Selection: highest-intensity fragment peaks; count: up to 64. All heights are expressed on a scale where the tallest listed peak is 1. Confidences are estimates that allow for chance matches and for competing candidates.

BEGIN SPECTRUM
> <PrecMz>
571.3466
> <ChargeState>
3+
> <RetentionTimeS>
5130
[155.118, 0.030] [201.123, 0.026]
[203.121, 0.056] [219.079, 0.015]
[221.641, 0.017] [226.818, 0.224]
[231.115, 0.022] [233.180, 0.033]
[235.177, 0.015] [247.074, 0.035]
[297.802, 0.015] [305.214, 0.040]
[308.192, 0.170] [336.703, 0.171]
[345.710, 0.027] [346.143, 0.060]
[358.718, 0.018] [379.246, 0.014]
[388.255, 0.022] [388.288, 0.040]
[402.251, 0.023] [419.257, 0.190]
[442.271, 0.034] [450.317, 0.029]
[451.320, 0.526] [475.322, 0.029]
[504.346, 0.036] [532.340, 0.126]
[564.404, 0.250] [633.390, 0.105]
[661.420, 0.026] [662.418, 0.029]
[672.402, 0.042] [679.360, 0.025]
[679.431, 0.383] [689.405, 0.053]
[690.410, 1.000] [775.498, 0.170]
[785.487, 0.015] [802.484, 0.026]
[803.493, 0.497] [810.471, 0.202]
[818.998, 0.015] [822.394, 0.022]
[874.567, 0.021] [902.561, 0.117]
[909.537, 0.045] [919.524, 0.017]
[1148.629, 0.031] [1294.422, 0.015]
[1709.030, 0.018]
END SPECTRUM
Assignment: (tmtpro)-NITGIVMDLK(tmtpro) (confidence 0.99)
Modified residues: a TMTpro tag on the N-terminus and a TMTpro tag on K10
Calculated monoisotopic mass: 1711.0199 Da
Error: -1.1 ppm
Bond coverage: 9 of 9
Observed mass: 1711.018 Da
Fragment matches: 451.320 -> y1, 564.404 -> y2, 679.431 -> y3, 810.471 -> y4, 909.537 -> y5, 419.257 -> b1, 532.340 -> b2, 633.390 -> b3, 690.410 -> b4, 803.493 -> b5, 902.561 -> b6, 1148.629 -> b8, 661.420 -> y3-H2O, 672.402 -> b4-H2O, 785.487 -> b5-H2O, 504.346 -> a2, 662.418 -> a4, 775.498 -> a5, 874.567 -> a6, 203.121 -> int VM-CO, 219.079 -> int MD-CO, 231.115 -> int VM, 247.074 -> int MD, 346.143 -> int VMD, 305.214 -> whole tag

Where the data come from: The sample was digested using trypsin. MS used: Orbitrap Fusion Lumos.